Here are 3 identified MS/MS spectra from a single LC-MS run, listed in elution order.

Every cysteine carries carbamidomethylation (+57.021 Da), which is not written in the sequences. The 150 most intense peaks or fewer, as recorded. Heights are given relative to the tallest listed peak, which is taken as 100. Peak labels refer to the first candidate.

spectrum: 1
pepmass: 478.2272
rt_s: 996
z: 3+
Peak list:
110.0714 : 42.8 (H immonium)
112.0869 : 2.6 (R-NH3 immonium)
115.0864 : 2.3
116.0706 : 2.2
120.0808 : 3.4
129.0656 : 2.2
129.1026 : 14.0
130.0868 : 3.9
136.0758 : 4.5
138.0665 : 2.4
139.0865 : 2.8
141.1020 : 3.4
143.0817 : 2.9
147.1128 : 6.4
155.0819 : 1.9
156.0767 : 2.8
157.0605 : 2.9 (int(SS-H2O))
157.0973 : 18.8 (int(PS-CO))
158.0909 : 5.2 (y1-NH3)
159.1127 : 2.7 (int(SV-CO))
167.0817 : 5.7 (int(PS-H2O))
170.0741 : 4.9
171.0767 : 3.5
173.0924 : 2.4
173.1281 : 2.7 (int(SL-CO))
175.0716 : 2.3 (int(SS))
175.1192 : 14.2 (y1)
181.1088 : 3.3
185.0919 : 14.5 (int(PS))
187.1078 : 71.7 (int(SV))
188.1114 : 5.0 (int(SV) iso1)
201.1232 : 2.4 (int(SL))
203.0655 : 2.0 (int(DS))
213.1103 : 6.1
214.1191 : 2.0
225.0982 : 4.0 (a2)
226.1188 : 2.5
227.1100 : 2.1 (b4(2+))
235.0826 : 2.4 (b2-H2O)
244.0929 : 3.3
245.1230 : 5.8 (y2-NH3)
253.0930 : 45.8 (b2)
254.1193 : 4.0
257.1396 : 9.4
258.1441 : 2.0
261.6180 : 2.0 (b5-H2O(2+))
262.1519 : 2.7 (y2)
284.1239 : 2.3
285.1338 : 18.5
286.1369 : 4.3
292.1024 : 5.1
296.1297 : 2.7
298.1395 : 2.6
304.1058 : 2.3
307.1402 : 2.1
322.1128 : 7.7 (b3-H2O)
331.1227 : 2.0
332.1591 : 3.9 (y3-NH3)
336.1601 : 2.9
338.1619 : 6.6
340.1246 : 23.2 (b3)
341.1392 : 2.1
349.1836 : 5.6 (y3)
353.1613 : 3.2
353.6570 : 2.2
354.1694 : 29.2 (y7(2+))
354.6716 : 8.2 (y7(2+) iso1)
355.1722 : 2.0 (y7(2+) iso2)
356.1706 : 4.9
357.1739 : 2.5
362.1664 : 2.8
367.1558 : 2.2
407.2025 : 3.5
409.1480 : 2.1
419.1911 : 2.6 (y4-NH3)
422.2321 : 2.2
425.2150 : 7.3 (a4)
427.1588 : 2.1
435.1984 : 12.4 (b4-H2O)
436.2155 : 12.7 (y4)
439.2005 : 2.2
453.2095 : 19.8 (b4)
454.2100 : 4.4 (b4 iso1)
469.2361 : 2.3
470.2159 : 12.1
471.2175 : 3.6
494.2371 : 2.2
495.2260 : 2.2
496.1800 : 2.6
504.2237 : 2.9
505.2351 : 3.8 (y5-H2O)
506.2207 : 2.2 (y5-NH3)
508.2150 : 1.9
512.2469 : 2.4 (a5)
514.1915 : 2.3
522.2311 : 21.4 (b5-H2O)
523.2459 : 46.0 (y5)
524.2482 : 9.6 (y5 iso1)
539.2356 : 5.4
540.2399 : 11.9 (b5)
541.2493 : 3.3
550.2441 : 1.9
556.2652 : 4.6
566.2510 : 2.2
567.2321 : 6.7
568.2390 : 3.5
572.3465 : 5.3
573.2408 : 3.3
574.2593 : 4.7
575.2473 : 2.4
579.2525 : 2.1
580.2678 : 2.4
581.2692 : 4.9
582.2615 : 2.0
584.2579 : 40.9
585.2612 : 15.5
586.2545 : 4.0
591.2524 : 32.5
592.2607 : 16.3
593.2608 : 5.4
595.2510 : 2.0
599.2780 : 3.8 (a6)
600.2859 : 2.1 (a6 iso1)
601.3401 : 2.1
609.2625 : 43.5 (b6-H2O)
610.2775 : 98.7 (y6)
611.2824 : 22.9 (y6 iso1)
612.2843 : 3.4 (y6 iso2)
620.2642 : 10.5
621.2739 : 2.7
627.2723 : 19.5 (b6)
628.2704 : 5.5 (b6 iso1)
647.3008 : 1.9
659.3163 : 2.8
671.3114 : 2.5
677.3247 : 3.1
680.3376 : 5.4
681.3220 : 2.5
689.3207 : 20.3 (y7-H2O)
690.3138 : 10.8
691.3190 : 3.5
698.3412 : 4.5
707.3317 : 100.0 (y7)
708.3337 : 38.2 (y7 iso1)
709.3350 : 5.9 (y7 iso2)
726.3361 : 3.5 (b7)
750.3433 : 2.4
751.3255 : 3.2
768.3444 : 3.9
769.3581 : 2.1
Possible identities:
* HDSLSSVPSSSSSR - almost certain, 99%
Measured neutral mass: 1431.660 Da

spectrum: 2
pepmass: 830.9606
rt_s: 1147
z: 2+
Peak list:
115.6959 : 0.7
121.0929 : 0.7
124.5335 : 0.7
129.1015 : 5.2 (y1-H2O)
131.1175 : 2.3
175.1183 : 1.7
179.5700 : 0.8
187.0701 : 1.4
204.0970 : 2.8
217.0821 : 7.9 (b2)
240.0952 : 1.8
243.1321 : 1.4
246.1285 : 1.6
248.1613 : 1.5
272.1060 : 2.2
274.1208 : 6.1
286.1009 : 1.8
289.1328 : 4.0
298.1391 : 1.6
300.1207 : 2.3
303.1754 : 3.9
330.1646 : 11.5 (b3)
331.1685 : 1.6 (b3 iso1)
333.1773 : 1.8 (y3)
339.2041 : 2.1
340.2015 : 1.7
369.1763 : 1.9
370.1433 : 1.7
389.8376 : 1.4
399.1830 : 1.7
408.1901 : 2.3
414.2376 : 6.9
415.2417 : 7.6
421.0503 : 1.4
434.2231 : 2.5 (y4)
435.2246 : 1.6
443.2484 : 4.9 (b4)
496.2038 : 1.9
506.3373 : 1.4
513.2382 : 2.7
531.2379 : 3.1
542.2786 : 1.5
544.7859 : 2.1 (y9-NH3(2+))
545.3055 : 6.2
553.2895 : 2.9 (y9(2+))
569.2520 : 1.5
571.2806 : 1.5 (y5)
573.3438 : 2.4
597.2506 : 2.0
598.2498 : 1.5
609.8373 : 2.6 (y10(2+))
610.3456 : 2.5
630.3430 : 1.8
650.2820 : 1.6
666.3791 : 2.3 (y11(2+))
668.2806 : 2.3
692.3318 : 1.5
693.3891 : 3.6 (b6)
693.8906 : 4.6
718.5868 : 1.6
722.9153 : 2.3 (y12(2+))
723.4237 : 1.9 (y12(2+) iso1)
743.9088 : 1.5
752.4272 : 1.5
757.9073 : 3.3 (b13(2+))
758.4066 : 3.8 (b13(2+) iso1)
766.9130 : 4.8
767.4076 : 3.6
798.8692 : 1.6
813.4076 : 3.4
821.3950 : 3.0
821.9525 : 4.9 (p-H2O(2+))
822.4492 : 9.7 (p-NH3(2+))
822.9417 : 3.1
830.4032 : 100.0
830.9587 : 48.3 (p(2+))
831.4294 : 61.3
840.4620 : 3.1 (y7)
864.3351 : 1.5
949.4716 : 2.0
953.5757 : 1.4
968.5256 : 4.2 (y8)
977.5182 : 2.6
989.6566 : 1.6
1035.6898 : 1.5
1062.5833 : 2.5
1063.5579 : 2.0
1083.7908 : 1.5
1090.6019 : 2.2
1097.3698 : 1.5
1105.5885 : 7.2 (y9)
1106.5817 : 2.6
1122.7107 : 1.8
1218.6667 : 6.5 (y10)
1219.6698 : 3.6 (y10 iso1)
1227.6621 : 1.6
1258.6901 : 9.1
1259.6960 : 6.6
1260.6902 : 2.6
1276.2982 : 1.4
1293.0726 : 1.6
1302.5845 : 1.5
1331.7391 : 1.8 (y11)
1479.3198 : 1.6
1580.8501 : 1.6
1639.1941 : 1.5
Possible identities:
* SELIIHQRIHTGEK - almost certain, 99%
Measured neutral mass: 1659.907 Da

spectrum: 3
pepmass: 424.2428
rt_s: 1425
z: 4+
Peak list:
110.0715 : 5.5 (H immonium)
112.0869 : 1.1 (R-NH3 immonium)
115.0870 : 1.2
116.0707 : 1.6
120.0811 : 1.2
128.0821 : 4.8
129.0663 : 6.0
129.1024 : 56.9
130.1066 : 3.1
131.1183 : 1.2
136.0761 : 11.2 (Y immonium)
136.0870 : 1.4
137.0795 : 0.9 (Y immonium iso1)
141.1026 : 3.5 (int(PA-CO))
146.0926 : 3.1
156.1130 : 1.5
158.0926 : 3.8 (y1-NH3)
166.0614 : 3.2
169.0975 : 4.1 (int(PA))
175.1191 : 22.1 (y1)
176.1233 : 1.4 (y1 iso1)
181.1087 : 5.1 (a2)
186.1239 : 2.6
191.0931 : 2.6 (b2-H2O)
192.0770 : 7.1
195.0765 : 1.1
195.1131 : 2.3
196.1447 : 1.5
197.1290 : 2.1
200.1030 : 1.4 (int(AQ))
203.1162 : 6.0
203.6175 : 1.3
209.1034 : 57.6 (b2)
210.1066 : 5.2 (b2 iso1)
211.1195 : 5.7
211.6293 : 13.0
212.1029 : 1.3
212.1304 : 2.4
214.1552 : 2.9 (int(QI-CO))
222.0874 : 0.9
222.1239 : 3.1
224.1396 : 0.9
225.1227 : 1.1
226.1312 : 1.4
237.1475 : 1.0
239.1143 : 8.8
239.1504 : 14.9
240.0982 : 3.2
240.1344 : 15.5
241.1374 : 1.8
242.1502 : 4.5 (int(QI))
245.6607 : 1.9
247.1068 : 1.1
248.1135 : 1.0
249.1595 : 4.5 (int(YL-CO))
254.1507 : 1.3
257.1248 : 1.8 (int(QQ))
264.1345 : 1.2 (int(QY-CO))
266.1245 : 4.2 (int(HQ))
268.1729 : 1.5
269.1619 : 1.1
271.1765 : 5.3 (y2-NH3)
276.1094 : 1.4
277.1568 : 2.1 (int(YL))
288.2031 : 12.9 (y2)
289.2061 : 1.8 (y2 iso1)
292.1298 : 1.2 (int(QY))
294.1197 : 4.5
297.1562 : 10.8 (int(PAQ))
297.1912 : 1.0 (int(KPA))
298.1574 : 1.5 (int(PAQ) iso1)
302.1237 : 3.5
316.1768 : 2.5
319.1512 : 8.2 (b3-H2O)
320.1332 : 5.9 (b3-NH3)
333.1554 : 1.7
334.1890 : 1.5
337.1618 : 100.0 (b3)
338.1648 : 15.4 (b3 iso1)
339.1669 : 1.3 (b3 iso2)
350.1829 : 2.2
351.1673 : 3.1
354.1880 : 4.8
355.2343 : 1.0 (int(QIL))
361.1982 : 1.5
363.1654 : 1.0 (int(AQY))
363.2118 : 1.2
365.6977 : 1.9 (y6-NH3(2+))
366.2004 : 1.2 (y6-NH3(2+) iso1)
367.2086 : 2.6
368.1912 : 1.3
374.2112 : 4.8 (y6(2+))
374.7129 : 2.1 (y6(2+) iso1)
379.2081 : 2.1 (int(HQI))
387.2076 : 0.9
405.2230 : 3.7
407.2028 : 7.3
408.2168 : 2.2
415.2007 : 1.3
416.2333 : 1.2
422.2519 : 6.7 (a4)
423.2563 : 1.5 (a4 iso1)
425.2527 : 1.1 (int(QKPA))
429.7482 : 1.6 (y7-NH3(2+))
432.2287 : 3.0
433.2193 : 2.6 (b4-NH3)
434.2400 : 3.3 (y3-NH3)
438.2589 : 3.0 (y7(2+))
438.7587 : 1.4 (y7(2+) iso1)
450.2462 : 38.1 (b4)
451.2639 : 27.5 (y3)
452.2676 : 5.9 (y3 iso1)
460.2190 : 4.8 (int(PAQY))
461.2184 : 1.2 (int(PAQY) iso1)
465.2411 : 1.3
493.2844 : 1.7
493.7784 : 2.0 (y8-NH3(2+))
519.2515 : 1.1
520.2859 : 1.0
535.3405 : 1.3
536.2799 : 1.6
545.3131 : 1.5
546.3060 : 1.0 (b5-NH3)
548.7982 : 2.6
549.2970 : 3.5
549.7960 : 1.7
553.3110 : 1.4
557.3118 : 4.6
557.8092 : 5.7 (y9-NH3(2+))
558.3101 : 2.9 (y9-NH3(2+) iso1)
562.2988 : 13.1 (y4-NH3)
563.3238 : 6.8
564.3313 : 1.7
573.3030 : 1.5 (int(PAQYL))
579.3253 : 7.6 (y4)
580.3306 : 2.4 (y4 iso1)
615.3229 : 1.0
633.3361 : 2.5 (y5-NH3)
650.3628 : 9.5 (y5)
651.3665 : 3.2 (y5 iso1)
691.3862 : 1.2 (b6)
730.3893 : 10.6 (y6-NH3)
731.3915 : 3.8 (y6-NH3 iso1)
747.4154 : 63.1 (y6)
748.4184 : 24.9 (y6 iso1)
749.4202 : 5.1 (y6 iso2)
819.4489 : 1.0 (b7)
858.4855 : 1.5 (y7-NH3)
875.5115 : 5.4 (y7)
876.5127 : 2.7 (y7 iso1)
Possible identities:
* AHQILQQKPAQYLR - almost certain, 99%
Measured neutral mass: 1692.942 Da

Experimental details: Sample conditions: run type: standard. The spectra were recorded with HCD fragmentation. The peptides are synthetic standards.